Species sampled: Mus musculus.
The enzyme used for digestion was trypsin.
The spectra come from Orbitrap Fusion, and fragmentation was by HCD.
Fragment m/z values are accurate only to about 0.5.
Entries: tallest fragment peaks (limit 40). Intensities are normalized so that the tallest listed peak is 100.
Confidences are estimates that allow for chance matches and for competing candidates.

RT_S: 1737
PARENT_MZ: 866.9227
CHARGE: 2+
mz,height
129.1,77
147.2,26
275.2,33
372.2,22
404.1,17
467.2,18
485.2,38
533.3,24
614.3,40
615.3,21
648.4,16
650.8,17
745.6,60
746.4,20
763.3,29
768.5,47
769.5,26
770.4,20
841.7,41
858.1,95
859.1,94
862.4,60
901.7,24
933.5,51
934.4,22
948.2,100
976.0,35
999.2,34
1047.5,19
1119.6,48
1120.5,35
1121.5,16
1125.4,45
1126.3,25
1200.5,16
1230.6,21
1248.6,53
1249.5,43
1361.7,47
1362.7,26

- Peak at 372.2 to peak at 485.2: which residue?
  The observed gap, 113.0, agrees with the residue mass of leucine or isoleucine (L/I), 113.1.

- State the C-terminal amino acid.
  Lysine (K).

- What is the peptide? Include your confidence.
  NEKLEWAVDDEEKK [firm]

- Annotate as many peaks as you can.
  129.1,y1-H2O
147.2,y1
275.2,y2
372.2,b3
404.1,y3
467.2,b4-H2O
485.2,b4
533.3,y4
614.3,b5
615.3,b5 M+1
648.4,y5
745.6,y12^2
746.4,y6-NH3
763.3,y6
858.1,parent-H2O^2
862.4,y7
933.5,y8
934.4,y8 M+1
1119.6,y9
1120.5,y9 M+1
1200.5,b10
1230.6,y10-H2O
1248.6,y10
1249.5,y10 M+1
1361.7,y11
1362.7,y11 M+1

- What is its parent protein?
  PH and SEC7 domain-containing protein 3 (Psd3, Q2PFD7), residues 722 to 735.

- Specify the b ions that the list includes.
  b3, b4, b5 and b10.

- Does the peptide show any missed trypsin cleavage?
  The count is 2, after K3 and K13.